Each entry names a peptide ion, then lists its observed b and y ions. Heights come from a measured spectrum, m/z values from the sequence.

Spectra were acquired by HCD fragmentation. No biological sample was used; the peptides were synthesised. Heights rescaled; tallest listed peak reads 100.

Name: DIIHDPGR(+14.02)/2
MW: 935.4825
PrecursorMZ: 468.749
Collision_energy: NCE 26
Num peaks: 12
189.135 4 y1
229.118 36 b2
298.151 86 y5^2
342.202 4 b3
343.209 100 y3
354.693 81 y6^2
411.235 9 y7^2
458.236 34 y4
479.261 11 b4
594.288 26 b5
595.295 63 y5
708.379 19 y6

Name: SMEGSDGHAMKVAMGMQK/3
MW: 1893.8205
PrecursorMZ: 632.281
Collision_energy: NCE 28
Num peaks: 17
147.113 4 y1
219.080 24 b2
275.171 3 y2
348.122 5 b3
463.233 5 y4
594.274 4 y5
644.820 10 y12^2
665.311 8 y6
702.333 9 y13^2
745.849 10 y14^2
764.379 5 y7
774.360 64 y15^2
838.881 100 y16^2
892.474 6 y8
904.402 3 y17^2
1023.515 1 y9
1094.552 4 y10

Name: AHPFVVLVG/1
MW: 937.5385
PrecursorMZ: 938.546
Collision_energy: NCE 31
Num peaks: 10
175.108 5 y2
209.103 100 b2
306.156 11 b3
453.224 41 b4
486.329 3 y5
552.293 72 b5
651.361 80 b6
730.450 10 y7
764.445 61 b7
863.514 24 b8

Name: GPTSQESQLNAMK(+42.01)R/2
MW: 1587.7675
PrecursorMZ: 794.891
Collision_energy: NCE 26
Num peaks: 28
155.081 16 b2
175.119 20 y1
256.129 22 b3
343.161 10 b4
345.224 20 y2
471.220 13 b5
476.265 26 y3
547.302 30 y4
600.262 17 b6
623.814 4 y10^2
661.345 65 y5
667.330 9 y11^2
687.294 5 b7
717.854 3 y12^2
766.380 15 y13^2
774.429 53 y6
815.353 9 b8
902.488 31 y7
928.437 11 b9
989.520 100 y8
1042.480 5 b10
1113.517 5 b11
1118.562 77 y9
1244.558 1 b12
1246.621 33 y10
1333.653 32 y11
1414.663 6 b13
1434.701 19 y12

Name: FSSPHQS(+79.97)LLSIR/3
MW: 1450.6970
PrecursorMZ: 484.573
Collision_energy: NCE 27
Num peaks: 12
175.119 16 y1
235.108 42 b2
288.203 7 y2
375.235 33 y3
488.319 17 y4
517.263 77 y8^2
565.790 74 y9^2
601.403 10 y5
609.306 53 y10^2
652.822 100 y11^2
768.402 6 y6
896.460 5 y7

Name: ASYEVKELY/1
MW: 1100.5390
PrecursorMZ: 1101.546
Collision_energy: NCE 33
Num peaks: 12
159.076 3 b2
182.081 4 y1
295.165 3 y2
322.140 17 b3
451.182 100 b4
550.251 29 b5
552.303 48 y4
651.371 10 y5
678.346 8 b6
780.414 2 y6
807.388 80 b7
920.472 30 b8

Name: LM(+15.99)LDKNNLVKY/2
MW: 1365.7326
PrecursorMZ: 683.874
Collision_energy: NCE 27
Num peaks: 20
182.081 16 y1
261.127 40 b2
310.176 100 y2
374.211 5 b3
409.245 12 y3
423.213 11 b7^2
479.755 18 b8^2
489.238 9 b4
529.289 5 b9^2
553.814 5 y9^2
593.337 7 b10^2
617.333 4 b5
627.332 19 y10^2
731.376 4 b6
750.414 5 y6
845.419 14 b7
878.509 12 y7
958.503 28 b8
1057.571 67 b9
1106.620 33 y9

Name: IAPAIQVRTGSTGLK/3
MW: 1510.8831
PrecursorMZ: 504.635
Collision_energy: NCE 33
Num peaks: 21
147.113 12 y1
185.128 15 b2
260.197 3 y2
282.181 4 b3
317.218 3 y3
410.238 3 y8^2
418.266 2 y4
459.772 3 y9^2
505.298 1 y5
523.801 13 y10^2
562.320 2 y6
580.343 48 y11^2
615.862 74 y12^2
663.367 3 y7
664.388 100 y13^2
699.907 13 y14^2
819.468 3 y8
918.537 4 y9
1046.595 5 y10
1159.679 3 y11
1230.716 2 y12

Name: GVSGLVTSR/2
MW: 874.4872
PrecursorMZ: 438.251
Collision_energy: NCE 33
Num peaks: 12
157.097 19 b2
175.119 10 y1
244.129 5 b3
262.151 5 y2
301.151 2 b4
363.199 26 y3
414.235 1 b5
462.267 49 y4
575.351 11 y5
632.373 27 y6
701.383 6 b8
719.405 100 y7

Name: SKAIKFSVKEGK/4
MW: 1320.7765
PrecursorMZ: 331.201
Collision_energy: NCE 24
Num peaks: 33
147.113 11 y1
204.134 35 y2
216.134 31 b2
231.140 7 y4^2
264.679 6 b5^2
265.485 12 y7^3
280.674 5 y5^2
287.171 24 b3
308.183 7 y8^3
324.190 38 y6^2
330.543 2 b9^3
333.177 42 y3
338.213 9 b6^2
345.878 7 y9^3
369.557 100 y10^3
373.557 6 b10^3
381.729 9 b7^2
392.564 8 b11^3
397.724 84 y7^2
400.255 37 b4
412.255 27 y11^3
431.263 6 b8^2
461.272 38 y4
461.771 50 y8^2
495.311 3 b9^2
518.313 13 y9^2
528.350 7 b5
553.832 10 y10^2
560.340 20 y5
647.372 31 y6
762.451 6 b7
794.441 19 y7
861.519 2 b8

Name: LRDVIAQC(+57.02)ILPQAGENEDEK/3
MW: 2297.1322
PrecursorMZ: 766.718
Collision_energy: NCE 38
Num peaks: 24
147.113 15 y1
270.192 7 b2
276.155 33 y2
334.708 10 b6^2
385.219 13 b3
391.182 18 y3
398.737 14 b7^2
478.753 28 b8^2
484.288 20 b4
520.225 13 y4
558.744 20 y10^2
597.372 59 b5
634.268 36 y5
668.409 63 b6
763.310 8 y6
796.468 89 b7
820.332 44 y7
891.369 65 y8
956.498 83 b8
1019.428 8 y9
1069.582 47 b9
1116.480 100 y10
1182.666 24 b10
1229.564 10 y11